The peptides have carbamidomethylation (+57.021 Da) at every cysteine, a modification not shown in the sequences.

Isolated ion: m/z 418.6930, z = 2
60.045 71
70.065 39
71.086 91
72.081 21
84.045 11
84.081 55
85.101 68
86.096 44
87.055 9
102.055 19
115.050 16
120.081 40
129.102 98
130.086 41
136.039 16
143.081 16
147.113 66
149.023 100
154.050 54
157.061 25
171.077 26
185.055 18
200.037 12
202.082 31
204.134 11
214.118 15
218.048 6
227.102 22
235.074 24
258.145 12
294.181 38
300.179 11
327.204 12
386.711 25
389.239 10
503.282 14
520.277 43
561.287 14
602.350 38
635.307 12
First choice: SNDPEFK (prob. 90%)
Calculated monoisotopic mass: 835.3712 Da; Precursor error: +0.3 ppm; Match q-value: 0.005; Observed mass: 835.371 Da; Residues the ladder does not order: S1-N2, P4-E5
Marked peaks: 129.102 (y1-H2O), 60.045 (a1), 147.113 (y1), 84.081 (immonium K-NH3), 520.277 (y4), 130.086 (y1-NH3), 120.081 (immonium F), 70.065 (immonium P), 294.181 (y2), 202.082 (b2), 102.055 (immonium E), 185.055 (b2-NH3), 635.307 (y5), 84.045 (immonium E-H2O), 87.055 (immonium N)

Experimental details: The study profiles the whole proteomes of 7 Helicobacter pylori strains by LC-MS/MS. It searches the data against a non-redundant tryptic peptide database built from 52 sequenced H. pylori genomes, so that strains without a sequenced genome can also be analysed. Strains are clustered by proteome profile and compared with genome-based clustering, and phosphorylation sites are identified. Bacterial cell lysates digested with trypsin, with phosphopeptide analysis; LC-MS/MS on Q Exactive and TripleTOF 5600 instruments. Recorded for this sample: organism: Helicobacter pylori. Enzyme used for proteolysis: trypsin.